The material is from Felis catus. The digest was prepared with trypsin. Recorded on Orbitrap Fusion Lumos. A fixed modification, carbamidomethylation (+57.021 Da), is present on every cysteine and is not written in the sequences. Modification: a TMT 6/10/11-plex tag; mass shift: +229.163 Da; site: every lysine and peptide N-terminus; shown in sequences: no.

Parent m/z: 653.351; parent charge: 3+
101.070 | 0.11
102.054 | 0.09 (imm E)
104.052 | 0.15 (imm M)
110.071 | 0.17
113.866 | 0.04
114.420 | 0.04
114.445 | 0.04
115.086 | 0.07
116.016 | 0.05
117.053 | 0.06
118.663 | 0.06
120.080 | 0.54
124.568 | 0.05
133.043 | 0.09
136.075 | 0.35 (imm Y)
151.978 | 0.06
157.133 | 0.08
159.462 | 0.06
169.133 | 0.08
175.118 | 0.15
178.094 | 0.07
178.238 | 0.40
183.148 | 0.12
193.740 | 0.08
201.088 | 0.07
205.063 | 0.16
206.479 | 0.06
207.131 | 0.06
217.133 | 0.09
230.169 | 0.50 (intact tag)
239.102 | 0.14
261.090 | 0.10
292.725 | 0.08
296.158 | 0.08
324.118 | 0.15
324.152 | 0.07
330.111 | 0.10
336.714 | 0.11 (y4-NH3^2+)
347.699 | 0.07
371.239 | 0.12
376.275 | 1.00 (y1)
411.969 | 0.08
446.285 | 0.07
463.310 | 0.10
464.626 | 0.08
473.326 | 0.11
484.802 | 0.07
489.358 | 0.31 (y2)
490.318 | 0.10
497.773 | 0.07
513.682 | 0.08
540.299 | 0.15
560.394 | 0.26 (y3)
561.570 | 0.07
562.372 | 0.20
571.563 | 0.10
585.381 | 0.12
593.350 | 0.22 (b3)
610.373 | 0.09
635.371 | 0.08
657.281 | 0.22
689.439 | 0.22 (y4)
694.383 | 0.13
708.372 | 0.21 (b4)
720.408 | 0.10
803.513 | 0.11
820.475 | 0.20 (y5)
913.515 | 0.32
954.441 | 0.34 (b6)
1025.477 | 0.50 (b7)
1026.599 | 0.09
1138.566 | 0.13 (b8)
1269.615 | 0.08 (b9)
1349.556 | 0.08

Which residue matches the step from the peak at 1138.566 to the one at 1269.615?
gap=131.049; residue=methionine (M); residue mass=131.040

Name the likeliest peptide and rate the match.
- SYLN(deam)MDAIMEAIK - confident

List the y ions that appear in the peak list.
y1, y2, y3, y4 and y5.